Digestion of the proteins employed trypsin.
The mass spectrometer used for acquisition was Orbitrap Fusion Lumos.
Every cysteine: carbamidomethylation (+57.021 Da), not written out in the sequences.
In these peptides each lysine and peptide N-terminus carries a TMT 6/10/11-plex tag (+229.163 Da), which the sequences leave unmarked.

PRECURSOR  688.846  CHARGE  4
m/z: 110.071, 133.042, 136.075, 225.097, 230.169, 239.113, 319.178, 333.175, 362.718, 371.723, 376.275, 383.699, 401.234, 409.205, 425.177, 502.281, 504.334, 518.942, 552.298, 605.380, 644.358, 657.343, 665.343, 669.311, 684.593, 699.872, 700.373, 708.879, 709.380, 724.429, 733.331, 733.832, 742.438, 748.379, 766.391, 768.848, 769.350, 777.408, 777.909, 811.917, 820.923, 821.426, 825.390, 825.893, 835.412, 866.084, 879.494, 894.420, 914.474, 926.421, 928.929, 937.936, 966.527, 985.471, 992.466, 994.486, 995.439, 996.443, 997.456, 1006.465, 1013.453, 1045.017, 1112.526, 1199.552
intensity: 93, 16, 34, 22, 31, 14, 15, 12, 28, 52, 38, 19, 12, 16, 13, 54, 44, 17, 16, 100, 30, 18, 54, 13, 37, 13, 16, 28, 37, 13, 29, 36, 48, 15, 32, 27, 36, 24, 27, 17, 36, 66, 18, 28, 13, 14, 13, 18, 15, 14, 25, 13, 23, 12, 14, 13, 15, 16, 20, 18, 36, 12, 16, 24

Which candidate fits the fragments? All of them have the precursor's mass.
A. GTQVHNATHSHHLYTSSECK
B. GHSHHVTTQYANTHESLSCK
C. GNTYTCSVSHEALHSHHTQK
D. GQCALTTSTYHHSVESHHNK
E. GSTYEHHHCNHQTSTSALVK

C - GNTYTCSVSHEALHSHHTQK. The matched b and y ions number 3 for A, 1 for B, 23 for C, 1 for D and 1 for E.

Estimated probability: 0.99
Matched peaks: 605.380 -> y3; 110.071 -> immonium H; 821.426 -> y12^2 iso1; 502.281 -> b3; 665.343 -> b4; 371.723 -> y4^2; 742.438 -> y4; 504.334 -> y2; 376.275 -> y1; 684.593 -> p-NH3^4; 709.380 -> y10^2 iso1; 733.832 -> b11^2 iso1; 820.923 -> y12^2; 1013.453 -> b7; 769.350 -> b12^2 iso1; 136.075 -> immonium Y; 766.391 -> b5; 230.169 -> cleaved tag; 644.358 -> y9^2; 733.331 -> b11^2; 708.879 -> y10^2; 825.893 -> b13^2 iso1; 362.718 -> y4-H2O^2; 777.909 -> y11^2 iso1; 768.848 -> b12^2; 928.929 -> b15-NH3^2; 1199.552 -> b9; 777.408 -> y11^2; 966.527 -> y6; 225.097 -> internal SH; 997.456 -> b16-NH3^2; 825.390 -> b13^2; 811.917 -> y12-H2O^2; 133.042 -> immonium C(cam); 552.298 -> y7^2; 700.373 -> y10-H2O^2 iso1; 996.443 -> b7-H2O iso1; 1112.526 -> b8; 748.379 -> b5-H2O; 995.439 -> b7-H2O; 926.421 -> b6; 239.113 -> internal HT; 879.494 -> y5; 425.177 -> internal SHEA; 699.872 -> y10-H2O^2; 724.429 -> y4-H2O; 985.471 -> y15-NH3^2; 401.234 -> b2